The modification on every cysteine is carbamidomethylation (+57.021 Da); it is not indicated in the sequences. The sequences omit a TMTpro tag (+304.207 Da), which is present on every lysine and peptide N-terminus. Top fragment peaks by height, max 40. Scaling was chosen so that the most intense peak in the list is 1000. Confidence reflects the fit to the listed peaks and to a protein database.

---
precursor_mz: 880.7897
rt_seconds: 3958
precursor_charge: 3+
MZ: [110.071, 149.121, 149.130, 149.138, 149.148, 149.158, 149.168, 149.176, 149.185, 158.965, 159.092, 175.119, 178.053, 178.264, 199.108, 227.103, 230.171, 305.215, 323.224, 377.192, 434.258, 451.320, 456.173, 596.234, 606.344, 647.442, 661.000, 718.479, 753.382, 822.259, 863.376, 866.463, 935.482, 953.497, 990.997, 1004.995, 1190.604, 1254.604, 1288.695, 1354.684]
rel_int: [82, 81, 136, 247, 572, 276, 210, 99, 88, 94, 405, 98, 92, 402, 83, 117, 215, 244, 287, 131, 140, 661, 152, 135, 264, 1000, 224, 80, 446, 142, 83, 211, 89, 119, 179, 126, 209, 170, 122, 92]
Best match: ETAM(+15.99)LSWDVPENDGGAPVK [confident]
Mass error: +2.8 ppm
Share of listed intensity explained: 51%
Backbone bonds with an ion: 9 of 18
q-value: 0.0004
Source protein: Titin (Ttn, A2ASS6)
Annotated peaks: W immonium = 159.092, int. PE-CO = 199.108, int. PE = 227.103, intact tag = 305.215, b1 = 434.258, y1 = 451.320, int. PEND = 456.173, b3 = 606.344, y3 = 647.442, y4 = 718.479, b4 = 753.382, b5 = 866.463, b6-H2O = 935.482, b6 = 953.497, b8-CH4SO = 1190.604, b8 = 1254.604

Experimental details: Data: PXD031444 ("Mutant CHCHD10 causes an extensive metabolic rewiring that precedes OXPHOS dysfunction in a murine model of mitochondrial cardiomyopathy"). The sample originates from Mus musculus. Sample conditions: material: heart. Digest: trypsin. Tandem mass spectra were obtained on Orbitrap Fusion Lumos by means of HCD fragmentation.